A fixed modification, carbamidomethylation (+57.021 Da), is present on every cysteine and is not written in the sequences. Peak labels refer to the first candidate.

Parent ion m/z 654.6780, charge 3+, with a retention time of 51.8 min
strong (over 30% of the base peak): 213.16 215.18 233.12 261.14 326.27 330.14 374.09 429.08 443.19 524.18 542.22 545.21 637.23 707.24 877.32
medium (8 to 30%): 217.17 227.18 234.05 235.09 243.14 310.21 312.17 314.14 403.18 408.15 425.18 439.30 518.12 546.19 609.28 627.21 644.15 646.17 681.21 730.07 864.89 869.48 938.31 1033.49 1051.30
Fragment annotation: 233.12 (a2); 243.14 (b2-H2O); 261.14 (b2); 374.09 (b3); 408.15 (y3); 545.21 (y4); 627.21 (y5-NH3); 644.15 (y5); 1033.49 (y8)
Rank 1: M(ox)ILIQNAEFELVHNFK
P(correct): 90%
Lower-ranked matches: none found
Molecular formula: C90H140N22O25S
Explained intensity: 27%
Species: Bacillus subtilis
Precursor neutral mass: 1961.012 Da
Order not fixed by the main ion series: M1-I2, I4-E8, F9-L11, N14-K16

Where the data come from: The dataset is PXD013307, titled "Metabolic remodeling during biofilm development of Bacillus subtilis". Sample organism: Bacillus subtilis subsp. subtilis NCIB 3610 = ATCC 6051 = DSM 10. Conditions of this sample: strain: NCIB 3610; material: pellicle biofilm cells; time: 28 h. Digestion: trypsin. Acquired with HCD fragmentation. Fragments were measured at unit resolution, so match them within 0.5 m/z.